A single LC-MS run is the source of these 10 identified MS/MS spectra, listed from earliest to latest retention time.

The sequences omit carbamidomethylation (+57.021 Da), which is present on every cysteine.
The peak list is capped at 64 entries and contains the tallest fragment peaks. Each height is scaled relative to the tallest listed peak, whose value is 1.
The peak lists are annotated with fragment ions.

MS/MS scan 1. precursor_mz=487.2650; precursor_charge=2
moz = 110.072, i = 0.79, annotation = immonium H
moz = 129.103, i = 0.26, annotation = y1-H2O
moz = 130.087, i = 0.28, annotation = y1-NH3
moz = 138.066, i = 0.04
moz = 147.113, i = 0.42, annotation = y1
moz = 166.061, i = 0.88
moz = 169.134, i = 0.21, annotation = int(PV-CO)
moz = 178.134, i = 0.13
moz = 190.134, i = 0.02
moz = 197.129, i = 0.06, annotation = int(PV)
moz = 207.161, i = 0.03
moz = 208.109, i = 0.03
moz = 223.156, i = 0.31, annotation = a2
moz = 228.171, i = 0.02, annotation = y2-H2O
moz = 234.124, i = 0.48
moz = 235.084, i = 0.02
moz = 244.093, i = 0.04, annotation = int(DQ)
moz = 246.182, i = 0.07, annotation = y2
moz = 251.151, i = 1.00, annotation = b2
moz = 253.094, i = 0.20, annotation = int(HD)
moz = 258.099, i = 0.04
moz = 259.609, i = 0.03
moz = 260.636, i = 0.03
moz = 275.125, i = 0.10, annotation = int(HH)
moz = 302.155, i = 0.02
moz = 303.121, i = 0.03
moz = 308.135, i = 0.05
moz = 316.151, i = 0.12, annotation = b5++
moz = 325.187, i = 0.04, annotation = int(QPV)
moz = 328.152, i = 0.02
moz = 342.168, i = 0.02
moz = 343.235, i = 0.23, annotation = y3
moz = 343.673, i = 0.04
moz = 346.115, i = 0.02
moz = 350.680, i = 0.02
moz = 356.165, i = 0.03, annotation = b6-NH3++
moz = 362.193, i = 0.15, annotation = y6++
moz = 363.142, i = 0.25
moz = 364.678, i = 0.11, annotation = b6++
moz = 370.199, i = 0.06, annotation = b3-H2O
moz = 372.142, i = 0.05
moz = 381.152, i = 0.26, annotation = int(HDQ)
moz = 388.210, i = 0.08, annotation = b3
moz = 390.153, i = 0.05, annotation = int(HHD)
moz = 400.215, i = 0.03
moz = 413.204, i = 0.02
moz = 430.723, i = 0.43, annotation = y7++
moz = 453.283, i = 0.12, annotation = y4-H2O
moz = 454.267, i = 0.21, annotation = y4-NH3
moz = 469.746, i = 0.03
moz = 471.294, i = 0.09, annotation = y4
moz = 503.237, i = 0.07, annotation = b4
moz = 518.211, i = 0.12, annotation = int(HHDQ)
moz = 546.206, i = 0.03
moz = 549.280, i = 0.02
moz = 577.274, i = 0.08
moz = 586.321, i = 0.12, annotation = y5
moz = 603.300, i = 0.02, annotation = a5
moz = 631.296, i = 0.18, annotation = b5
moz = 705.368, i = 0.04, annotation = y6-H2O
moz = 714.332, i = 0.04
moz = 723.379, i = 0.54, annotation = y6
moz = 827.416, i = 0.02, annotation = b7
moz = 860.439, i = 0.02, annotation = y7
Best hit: IHHDQPVK
How sure: 0.99
Formula: C43H68N14O12; Monoisotopic mass: 972.5141 Da; Bond coverage: 7 of 7

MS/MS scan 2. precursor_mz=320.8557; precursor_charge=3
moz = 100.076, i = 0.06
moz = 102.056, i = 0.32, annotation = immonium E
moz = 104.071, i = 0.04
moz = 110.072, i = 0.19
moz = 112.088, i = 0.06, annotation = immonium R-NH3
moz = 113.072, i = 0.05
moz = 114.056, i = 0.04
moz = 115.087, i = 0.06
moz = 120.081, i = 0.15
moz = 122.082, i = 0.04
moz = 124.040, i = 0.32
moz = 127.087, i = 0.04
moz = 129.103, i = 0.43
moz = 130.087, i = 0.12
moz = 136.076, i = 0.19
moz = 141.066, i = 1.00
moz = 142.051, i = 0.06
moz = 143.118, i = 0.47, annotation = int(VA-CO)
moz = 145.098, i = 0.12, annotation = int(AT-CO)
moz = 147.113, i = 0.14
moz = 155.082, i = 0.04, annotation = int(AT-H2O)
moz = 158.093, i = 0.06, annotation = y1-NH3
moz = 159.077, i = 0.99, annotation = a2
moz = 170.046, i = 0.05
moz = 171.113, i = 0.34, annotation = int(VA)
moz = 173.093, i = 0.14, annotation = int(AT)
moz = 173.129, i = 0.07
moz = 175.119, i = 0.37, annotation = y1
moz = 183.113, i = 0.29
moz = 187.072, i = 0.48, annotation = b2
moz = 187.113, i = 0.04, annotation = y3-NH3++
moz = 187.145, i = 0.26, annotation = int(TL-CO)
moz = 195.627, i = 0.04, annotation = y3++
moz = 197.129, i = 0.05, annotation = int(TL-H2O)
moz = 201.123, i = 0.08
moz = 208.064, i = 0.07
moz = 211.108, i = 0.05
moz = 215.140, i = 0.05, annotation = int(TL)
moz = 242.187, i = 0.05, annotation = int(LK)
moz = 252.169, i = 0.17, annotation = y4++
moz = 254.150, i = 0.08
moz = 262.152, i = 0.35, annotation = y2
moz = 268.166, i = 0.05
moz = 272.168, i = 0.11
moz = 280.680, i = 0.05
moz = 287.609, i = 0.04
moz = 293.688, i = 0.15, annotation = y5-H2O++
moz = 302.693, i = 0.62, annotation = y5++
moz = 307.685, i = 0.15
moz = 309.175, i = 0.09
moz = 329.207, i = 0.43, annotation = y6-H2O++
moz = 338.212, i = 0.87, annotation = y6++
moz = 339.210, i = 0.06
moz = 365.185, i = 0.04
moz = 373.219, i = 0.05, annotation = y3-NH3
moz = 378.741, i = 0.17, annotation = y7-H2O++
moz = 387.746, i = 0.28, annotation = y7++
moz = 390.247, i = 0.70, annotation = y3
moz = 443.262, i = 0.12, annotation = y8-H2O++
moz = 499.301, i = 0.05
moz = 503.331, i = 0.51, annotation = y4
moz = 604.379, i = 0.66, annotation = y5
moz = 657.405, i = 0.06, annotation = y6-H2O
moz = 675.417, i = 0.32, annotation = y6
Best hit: GEVATLKSR
How sure: 0.99
Formula: C40H73N13O14; Monoisotopic mass: 959.5400 Da; Bond coverage: 7 of 8; From protein: Dihydropyrimidinase (DPYS, Q14117)

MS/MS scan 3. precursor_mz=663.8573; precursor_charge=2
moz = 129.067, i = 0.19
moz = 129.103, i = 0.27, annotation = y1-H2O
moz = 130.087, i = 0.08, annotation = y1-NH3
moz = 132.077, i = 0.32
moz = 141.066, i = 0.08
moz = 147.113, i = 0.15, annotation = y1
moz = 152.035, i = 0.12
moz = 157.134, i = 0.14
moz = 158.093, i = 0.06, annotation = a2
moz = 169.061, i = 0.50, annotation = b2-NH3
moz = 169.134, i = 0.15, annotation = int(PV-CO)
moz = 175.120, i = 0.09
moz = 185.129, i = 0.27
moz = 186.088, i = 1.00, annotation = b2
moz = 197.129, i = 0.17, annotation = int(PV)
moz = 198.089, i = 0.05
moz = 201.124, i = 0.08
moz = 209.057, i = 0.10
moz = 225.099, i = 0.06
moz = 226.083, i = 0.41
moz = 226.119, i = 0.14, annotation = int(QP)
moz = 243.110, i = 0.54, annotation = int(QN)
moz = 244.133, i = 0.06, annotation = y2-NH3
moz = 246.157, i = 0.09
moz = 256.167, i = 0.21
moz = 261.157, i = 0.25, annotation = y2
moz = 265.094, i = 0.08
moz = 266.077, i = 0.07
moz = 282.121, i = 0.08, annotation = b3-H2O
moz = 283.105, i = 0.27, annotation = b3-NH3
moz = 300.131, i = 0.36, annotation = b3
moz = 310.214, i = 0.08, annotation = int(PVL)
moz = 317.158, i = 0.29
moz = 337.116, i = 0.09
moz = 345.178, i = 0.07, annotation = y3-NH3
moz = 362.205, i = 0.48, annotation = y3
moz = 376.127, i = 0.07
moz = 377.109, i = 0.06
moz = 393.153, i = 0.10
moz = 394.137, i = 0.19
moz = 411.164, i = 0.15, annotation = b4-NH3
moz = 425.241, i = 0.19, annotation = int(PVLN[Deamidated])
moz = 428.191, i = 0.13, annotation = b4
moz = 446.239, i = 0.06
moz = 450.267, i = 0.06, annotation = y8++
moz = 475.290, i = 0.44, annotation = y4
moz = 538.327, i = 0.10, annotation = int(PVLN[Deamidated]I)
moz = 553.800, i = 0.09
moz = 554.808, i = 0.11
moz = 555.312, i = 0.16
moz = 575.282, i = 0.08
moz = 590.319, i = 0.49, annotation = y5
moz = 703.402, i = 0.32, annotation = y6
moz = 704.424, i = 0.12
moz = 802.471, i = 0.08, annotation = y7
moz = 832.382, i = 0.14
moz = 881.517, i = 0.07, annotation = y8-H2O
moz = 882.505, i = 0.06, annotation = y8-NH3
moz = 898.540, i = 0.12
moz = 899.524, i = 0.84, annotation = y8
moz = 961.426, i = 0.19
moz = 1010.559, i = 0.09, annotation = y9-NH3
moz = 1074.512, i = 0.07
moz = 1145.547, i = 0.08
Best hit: GQNQPVLN[Deamidated]ITNK
How sure: 0.99
Formula: C56H95N17O20; Monoisotopic mass: 1325.6939 Da; Bond coverage: 10 of 11; From protein: Carbamoyl-phosphate synthase [ammonia], mitochondrial (CPS1, P31327)

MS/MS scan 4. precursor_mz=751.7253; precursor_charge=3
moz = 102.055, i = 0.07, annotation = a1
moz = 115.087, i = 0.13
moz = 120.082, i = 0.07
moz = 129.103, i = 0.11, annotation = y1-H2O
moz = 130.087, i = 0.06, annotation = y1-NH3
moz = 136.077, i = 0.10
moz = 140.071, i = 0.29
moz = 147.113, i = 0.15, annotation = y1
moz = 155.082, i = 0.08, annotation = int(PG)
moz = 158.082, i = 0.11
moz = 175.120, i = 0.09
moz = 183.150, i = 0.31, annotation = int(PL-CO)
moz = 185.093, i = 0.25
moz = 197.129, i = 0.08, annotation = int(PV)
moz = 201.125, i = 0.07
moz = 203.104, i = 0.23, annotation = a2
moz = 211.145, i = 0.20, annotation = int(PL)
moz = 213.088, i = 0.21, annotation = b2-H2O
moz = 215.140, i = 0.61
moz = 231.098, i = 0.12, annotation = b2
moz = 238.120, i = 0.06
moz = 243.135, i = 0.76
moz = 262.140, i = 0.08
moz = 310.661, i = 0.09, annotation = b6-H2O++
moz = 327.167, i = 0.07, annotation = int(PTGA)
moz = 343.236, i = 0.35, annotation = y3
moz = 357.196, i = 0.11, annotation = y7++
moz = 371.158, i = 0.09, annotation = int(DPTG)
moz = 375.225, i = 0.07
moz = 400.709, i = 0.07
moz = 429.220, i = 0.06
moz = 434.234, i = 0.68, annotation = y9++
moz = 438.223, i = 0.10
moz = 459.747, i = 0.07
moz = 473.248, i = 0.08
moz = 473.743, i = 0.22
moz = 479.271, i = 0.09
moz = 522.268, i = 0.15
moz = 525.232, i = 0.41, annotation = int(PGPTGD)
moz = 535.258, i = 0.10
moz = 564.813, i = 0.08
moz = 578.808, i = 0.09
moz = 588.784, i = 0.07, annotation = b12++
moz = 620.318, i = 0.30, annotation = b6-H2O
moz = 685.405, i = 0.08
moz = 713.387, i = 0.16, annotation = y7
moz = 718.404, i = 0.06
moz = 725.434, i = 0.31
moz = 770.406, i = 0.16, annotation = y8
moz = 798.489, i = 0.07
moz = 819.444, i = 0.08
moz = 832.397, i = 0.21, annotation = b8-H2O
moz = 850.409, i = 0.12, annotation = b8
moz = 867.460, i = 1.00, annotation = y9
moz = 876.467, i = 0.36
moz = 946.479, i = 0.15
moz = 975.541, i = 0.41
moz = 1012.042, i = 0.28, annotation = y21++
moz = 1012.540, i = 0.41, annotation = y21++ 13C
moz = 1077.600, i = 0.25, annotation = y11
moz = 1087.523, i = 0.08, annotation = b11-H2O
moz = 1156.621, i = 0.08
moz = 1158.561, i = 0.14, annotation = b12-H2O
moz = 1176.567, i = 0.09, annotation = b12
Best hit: ETPGRPPDPTGAPLPGPTGDPVK
How sure: 0.90
Formula: C99H157N27O33; Monoisotopic mass: 2252.1437 Da; Bond coverage: 8 of 22; From protein: Patatin-like phospholipase domain-containing protein 6 (PNPLA6, Q8IY17)

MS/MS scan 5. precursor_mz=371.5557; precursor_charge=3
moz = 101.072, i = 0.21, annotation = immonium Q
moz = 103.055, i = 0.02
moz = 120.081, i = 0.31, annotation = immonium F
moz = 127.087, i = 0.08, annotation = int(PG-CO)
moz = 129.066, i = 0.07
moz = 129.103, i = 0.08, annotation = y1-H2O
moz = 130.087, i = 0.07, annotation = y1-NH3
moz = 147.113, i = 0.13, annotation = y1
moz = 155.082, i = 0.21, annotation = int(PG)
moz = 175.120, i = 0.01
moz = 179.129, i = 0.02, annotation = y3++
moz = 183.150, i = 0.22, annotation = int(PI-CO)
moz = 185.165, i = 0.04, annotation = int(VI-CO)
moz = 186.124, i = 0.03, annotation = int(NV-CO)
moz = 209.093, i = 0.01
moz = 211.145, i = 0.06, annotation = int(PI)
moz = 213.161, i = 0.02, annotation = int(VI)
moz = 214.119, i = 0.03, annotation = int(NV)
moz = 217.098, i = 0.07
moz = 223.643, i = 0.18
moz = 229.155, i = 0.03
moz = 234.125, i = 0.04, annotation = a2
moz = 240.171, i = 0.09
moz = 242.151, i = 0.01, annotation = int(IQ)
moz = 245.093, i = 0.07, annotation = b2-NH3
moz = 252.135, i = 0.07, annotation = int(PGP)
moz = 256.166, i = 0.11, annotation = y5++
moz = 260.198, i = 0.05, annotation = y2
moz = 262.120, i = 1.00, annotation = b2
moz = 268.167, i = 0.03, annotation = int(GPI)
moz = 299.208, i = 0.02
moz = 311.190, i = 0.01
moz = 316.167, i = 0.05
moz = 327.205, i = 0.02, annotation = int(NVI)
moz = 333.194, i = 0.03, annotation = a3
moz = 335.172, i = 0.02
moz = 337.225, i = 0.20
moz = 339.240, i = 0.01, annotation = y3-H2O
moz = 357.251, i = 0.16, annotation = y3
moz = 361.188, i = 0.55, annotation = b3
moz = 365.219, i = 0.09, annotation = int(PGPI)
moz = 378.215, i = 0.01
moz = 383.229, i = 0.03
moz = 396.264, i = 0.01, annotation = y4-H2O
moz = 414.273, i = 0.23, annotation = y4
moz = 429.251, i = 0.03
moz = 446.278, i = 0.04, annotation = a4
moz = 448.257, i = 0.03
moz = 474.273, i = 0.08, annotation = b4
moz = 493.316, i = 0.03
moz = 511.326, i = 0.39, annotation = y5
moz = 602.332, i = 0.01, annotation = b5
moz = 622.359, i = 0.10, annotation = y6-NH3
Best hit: FNVIQPGPIK
How sure: 0.99
Formula: C53H85N13O13; Monoisotopic mass: 1111.6390 Da; Bond coverage: 8 of 9; From protein: 2,4-dienoyl-CoA reductase [(3E)-enoyl-CoA-producing], mitochondrial (DECR1, Q16698)

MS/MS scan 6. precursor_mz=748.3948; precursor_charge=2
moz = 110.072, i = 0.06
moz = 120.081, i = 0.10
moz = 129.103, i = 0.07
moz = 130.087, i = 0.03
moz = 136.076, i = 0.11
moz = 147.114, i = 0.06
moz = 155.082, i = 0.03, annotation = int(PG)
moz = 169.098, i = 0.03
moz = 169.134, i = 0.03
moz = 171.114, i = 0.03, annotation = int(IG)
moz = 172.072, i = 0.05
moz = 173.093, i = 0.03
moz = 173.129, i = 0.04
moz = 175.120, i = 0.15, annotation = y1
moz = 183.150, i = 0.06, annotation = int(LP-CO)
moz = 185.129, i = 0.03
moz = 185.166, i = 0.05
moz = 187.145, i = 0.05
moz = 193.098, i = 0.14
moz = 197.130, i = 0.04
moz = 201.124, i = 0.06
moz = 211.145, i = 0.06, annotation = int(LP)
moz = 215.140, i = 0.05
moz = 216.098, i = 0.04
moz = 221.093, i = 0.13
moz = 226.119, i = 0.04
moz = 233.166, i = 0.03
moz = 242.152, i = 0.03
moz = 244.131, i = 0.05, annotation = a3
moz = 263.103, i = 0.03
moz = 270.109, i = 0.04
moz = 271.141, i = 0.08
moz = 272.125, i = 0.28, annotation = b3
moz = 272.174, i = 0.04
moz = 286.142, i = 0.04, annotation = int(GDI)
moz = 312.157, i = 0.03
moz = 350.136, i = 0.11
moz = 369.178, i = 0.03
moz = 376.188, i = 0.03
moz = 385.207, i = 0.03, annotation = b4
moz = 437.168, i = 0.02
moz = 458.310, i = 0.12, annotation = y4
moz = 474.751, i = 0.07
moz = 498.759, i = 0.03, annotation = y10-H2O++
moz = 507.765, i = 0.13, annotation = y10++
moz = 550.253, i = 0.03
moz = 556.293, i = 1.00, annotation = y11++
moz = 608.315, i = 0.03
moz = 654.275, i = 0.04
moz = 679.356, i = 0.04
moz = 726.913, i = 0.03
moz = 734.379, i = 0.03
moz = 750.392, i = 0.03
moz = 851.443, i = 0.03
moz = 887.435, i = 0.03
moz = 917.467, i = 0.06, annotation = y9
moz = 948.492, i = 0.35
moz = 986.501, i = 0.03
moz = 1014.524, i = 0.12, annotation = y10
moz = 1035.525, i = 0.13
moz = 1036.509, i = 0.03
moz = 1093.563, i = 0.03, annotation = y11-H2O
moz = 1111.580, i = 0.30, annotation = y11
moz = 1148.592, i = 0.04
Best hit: GN[Deamidated]VLPPGTEGDIGIR
How sure: 0.90
Formula: C64H106N18O23; Monoisotopic mass: 1494.7678 Da; Bond coverage: 6 of 14

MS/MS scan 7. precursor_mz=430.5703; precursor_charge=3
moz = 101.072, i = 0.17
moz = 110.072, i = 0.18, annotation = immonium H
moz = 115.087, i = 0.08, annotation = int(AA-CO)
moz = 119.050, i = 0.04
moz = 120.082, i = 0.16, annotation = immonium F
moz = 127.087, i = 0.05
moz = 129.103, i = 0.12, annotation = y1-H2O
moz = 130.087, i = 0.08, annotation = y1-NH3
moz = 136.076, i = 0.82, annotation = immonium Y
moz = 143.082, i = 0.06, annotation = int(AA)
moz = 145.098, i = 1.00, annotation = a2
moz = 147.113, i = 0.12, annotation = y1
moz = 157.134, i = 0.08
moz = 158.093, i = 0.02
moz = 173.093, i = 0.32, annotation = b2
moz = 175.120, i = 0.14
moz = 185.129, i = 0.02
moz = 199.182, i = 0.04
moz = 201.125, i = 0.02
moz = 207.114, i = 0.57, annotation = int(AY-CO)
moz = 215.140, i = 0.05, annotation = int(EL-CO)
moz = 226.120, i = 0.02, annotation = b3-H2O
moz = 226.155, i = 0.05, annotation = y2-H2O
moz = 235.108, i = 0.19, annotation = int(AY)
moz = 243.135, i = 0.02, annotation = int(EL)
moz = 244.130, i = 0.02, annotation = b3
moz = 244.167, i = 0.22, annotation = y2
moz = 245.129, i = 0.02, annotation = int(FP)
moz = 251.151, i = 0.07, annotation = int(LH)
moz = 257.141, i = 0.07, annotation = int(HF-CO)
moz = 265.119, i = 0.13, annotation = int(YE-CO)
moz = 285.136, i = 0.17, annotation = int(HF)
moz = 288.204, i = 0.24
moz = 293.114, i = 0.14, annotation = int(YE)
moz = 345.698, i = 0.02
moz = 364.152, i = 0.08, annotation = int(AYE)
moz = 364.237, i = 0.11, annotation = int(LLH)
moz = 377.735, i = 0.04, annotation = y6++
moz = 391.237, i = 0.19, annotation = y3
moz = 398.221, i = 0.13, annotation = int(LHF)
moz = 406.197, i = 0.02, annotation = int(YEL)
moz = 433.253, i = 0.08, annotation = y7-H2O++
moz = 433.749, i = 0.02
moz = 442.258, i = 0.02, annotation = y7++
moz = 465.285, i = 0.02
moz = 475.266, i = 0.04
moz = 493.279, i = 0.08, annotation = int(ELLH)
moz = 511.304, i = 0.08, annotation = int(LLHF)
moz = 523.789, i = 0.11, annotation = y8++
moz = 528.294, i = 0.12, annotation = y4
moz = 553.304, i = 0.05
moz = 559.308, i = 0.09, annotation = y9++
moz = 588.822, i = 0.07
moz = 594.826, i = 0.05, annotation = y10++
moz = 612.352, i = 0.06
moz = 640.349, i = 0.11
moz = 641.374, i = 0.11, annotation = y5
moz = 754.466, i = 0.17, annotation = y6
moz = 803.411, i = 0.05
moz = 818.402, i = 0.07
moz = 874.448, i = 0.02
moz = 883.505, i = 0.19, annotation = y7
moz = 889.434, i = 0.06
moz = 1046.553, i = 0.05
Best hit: TAAYELLHFPK
How sure: 0.99
Formula: C62H92N14O16; Monoisotopic mass: 1288.6816 Da; Bond coverage: 10 of 10; From protein: Type 2 lactosamine alpha-2,3-sialyltransferase (ST3GAL6, Q9Y274)

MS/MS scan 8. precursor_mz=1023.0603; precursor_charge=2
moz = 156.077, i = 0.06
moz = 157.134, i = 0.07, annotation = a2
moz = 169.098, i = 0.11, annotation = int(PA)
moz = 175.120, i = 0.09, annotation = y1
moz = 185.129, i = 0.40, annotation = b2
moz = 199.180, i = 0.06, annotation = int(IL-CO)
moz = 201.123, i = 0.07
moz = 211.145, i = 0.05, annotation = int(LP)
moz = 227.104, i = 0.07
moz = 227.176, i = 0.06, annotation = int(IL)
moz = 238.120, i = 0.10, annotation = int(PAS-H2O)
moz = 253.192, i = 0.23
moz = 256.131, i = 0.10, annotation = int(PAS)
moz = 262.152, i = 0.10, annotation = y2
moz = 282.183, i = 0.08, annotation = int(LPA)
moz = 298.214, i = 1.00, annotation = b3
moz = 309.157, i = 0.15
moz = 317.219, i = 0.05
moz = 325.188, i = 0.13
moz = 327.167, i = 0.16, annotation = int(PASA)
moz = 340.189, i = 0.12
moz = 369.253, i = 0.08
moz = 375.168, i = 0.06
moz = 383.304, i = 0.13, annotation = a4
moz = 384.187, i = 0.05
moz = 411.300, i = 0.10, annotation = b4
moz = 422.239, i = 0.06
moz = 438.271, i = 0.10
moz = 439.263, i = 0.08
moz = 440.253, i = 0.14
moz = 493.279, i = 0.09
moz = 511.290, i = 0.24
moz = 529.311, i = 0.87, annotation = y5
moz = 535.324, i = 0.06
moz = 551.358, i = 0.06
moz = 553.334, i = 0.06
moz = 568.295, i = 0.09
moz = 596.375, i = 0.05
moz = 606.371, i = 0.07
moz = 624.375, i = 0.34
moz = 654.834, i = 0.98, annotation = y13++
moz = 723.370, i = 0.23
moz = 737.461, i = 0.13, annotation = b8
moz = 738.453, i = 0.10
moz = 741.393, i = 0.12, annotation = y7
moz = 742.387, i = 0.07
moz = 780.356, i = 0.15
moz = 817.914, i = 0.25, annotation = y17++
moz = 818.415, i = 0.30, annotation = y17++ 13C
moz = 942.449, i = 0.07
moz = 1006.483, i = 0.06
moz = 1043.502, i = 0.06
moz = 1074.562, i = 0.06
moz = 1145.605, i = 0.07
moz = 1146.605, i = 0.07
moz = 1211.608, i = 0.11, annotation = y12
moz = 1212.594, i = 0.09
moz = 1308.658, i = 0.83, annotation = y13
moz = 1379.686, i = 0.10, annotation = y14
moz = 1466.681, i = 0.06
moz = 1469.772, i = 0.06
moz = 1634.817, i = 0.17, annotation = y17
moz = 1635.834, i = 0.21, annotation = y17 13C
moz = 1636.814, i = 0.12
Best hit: LAILPASAPPATSNPDPAVSR
How sure: 0.99
Formula: C90H149N25O29; Monoisotopic mass: 2044.0953 Da; Bond coverage: 10 of 20; From protein: Inter-alpha-trypsin inhibitor heavy chain H4 (ITIH4, Q14624)

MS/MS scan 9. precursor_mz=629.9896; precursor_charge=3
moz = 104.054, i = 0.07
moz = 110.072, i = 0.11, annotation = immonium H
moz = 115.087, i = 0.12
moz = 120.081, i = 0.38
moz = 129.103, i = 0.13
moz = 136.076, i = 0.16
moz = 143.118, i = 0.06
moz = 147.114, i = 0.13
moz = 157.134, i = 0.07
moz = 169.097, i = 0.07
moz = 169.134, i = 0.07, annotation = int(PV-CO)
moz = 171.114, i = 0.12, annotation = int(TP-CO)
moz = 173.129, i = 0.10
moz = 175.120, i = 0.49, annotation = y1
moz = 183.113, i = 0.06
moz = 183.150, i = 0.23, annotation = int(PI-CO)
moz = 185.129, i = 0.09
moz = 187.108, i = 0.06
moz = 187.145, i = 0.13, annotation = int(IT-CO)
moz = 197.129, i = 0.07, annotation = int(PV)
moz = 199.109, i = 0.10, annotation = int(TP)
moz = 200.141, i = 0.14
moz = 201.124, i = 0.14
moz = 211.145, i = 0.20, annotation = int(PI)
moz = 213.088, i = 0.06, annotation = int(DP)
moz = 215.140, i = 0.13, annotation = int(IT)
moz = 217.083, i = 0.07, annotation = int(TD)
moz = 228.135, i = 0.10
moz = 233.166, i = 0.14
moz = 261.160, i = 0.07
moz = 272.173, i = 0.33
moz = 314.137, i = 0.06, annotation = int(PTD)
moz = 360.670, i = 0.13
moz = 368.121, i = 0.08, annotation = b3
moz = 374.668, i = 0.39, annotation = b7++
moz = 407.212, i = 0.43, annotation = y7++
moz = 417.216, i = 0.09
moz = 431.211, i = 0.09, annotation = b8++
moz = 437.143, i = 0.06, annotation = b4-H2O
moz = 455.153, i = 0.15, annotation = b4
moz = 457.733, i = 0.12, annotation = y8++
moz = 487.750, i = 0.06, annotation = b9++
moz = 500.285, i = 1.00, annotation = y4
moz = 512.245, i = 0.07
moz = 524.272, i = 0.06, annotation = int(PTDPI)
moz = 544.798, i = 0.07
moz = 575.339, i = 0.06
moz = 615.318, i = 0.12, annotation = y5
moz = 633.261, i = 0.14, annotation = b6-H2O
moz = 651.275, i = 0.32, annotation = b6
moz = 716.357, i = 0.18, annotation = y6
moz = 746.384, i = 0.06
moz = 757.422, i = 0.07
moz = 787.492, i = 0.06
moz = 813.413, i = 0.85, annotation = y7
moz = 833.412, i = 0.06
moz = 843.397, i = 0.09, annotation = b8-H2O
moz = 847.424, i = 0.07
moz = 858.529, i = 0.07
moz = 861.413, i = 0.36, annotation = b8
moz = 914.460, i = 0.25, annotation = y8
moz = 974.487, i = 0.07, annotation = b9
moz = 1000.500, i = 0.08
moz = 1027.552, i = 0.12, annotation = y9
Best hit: DN[Deamidated]HSPVPIITPTDPIDR
How sure: 0.99
Formula: C82H130N22O29; Monoisotopic mass: 1886.9374 Da; Bond coverage: 11 of 16; From protein: Acetyl-CoA carboxylase 2 (ACACB, O00763)

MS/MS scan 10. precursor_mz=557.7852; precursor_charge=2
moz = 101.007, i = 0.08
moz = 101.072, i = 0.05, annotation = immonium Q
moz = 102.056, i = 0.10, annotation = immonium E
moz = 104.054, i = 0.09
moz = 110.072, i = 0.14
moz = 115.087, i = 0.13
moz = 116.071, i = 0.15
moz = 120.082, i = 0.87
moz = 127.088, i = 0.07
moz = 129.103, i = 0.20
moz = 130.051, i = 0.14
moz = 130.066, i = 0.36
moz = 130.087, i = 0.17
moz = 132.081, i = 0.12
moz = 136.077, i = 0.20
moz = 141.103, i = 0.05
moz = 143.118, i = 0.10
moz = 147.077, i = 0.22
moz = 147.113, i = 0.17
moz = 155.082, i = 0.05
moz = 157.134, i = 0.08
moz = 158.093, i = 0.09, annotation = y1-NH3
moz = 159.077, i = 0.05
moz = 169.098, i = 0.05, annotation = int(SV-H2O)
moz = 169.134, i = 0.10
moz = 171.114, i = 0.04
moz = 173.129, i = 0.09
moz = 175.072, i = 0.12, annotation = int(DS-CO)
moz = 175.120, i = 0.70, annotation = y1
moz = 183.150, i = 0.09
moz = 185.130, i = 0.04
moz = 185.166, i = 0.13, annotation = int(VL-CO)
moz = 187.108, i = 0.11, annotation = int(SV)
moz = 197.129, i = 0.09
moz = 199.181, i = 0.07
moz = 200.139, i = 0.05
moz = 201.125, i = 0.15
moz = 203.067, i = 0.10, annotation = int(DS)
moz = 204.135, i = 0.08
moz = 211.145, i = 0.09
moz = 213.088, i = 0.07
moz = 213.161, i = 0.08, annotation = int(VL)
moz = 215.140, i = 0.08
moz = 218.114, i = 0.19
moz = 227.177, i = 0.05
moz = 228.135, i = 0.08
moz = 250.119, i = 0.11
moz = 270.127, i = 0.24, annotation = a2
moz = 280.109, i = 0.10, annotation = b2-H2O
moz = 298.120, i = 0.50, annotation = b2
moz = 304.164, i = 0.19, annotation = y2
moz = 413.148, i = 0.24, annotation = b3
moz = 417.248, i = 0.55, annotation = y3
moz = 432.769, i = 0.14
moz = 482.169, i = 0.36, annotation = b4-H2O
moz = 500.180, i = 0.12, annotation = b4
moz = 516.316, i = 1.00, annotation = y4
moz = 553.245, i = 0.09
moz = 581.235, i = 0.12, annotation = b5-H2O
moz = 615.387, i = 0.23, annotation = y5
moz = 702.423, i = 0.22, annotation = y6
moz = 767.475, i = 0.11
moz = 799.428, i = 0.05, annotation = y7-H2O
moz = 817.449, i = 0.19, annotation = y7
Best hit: [Gln->pyro-Glu]-QWDSVVLER
How sure: 0.99
Formula: C50H75N13O16; Monoisotopic mass: 1113.5455 Da; Bond coverage: 7 of 8; From protein: Protein pelota homolog (PELO, Q9BRX2)

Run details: Sample organism: Homo sapiens. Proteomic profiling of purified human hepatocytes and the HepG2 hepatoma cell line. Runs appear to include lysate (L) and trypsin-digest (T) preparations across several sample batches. Digestion was done with trypsin. Fragmentation technique: HCD.